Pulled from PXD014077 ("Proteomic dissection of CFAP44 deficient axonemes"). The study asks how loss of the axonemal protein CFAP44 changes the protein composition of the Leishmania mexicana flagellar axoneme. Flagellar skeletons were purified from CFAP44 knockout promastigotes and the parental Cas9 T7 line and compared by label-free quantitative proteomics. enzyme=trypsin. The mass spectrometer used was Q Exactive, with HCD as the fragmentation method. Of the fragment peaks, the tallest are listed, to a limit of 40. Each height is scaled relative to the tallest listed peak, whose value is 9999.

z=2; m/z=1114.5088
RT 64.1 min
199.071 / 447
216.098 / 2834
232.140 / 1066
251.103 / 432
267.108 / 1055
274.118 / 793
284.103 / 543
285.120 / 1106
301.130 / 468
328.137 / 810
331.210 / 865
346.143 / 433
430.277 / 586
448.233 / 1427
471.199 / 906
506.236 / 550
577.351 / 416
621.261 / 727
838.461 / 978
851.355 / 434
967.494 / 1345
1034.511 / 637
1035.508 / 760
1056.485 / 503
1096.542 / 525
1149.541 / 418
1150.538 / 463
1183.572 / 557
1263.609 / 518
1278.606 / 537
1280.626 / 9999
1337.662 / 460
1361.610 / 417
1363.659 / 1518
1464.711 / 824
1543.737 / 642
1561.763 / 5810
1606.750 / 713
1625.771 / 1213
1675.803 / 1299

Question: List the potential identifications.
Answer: NTSWNPTM[+15.9949]PSEEFNFVVGR
Match probability: 99%

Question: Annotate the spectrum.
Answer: 232.140 y2 +GR | 331.210 y3 +V | 430.277 y4 +V | 577.351 y5 +F | 838.461 y7 +FN | 967.494 y8 +E | 1096.542 y9 +E | 1183.572 y10 +S | 1280.626 y11 +P | 1625.771 y14 +PTM[+15.9949] | 216.098 b2 +NT | 1263.609 y11-NH3 | 1363.659 y12-CH4SO | 1464.711 y13-CH4SO | 1561.763 y14-CH4SO | 1675.803 y15-CH4SO | 199.071 b2-NH3 | 285.120 b3-H2O | 471.199 b4-H2O | 274.118 SW internal | 301.130 WN internal | 346.143 PTM[+15.9949] internal